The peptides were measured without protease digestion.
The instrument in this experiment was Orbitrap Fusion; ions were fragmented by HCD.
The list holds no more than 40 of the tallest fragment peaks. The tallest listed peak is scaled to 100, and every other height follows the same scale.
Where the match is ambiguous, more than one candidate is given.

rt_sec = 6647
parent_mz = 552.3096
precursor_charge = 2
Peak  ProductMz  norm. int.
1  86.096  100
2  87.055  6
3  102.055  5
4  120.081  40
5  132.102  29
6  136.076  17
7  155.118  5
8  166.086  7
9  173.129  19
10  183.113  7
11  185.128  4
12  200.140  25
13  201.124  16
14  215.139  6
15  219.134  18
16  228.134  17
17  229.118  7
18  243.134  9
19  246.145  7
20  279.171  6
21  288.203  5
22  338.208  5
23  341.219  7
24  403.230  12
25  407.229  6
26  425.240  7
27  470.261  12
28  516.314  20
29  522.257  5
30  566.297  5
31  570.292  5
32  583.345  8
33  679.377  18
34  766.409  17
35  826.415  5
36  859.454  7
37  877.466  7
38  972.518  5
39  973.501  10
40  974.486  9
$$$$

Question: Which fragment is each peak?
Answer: 132.102: y1+ +L; 288.203: y2+ +R; 403.230: y3+ +D; 516.314: y4+ +I; 679.377: y5+ +Y; 766.409: y6+ +S; 338.208: b3+ +(-17.03)-QLL; 425.240: b4+ +S; 972.518: b8+; 407.229: b4-H2O+; 570.292: b5-H2O+; 173.129: LS-CO internal; 183.113: LS-H2O internal; 201.124: LS internal; 229.118: ID internal; 86.096: immonium L/I; 136.076: immonium Y

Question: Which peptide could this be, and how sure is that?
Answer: (-17.03)-QLLSYIDRL
Probability: 99%
Other contenders: none in contention

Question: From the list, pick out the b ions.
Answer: b3, b4 and b8.

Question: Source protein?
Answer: DNA replication licensing factor MCM7 (MCM7, P33993), residues 389 to 397.

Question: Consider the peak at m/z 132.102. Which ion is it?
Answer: At m/z 132.102: y1+, corresponding to the last residue (L), charge 1+.